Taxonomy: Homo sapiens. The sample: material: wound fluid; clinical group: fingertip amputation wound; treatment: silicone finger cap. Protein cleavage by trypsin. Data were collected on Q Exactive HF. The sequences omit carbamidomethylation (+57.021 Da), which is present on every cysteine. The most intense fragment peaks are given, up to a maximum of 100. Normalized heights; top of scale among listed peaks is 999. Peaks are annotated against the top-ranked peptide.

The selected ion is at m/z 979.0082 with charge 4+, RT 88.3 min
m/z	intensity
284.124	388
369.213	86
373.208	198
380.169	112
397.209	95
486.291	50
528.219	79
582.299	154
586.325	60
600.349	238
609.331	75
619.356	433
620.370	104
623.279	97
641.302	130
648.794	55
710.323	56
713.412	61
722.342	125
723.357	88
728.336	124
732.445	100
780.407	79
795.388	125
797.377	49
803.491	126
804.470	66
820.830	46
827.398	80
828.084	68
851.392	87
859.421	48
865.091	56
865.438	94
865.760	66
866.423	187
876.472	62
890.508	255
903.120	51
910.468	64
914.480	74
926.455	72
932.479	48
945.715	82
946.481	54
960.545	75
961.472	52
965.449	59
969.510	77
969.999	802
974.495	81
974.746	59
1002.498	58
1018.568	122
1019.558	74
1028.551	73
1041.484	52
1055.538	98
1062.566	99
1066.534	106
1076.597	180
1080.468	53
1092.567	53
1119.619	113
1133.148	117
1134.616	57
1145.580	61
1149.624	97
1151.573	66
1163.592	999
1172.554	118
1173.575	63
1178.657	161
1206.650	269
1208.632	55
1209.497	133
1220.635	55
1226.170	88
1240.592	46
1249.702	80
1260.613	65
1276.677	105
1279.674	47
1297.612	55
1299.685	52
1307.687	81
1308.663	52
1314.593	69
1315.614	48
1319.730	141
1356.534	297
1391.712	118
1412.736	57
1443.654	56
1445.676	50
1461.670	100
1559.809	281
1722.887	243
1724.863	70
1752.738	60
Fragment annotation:
ion	m/z
y5	619.36
y6 +I	732.45
y7 +A	803.49
y8 +S	890.51
y9 +Q	1018.57
y10 +T	1119.62
y11 +S	1206.65
y12 +I	1319.73
y28(3+)	1062.57
b5	528.22
b6 +L	641.30
b7 +S	728.34
b13	1314.59
b14 +F	1461.67
b21(2+)	1172.55
b23(3+) +HL	865.44
b24(3+) +I	903.12
b7-H2O	710.32
b10-H2O	965.45
b13-H2O(2+)	648.79
b14-H2O	1443.65
b14-H2O(2+)	722.34
prec-H2O(4+)	974.50
prec-NH3(4+)	974.75
internal SAIP	369.21
Peptide: EGFGHLSPTGTTEFWLGNEK[+42.0106]IHLISTQSAIPYALR (outside chance)